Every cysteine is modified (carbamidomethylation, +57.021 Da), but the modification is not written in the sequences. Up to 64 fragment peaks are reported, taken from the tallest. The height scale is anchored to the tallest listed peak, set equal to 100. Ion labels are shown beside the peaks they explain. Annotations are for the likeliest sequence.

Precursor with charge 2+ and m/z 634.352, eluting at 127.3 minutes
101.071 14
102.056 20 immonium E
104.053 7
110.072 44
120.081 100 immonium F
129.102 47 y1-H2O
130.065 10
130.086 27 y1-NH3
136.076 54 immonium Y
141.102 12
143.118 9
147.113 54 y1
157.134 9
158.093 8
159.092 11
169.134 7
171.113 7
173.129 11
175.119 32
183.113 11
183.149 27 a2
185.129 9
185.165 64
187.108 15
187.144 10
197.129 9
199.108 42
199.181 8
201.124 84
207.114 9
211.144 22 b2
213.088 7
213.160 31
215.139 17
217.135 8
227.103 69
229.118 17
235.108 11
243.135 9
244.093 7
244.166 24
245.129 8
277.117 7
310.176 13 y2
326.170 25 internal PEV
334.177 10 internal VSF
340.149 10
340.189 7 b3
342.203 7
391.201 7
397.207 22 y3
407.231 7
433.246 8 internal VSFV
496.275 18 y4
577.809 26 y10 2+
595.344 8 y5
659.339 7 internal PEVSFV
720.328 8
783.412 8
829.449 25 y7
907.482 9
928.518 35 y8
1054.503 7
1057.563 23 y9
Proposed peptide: IPEVSFVVSYK
Certainty: 99%
Modified residues: none; Molecular formula: C61H94N12O17; Calculated monoisotopic mass: 1266.6860 Da; Intensity explained: 45%; Backbone bonds with an ion: 9 of 10; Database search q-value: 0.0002; Protein: FMP27/BLTP2/Hobbit GFWDK motif-containing RBG unit domain-containing protein (bltp-2, O62191); Protein's organism: Caenorhabditis elegans; Measured neutral mass: 1266.689 Da; Order not shown by the fragments: S5-F6

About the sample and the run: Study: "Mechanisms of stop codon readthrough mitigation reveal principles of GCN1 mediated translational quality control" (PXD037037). Species listed for the study: Caenorhabditis elegans and Homo sapiens. The digesting enzyme was trypsin. Spectra were acquired by HCD fragmentation; the instrument was Q Exactive HF.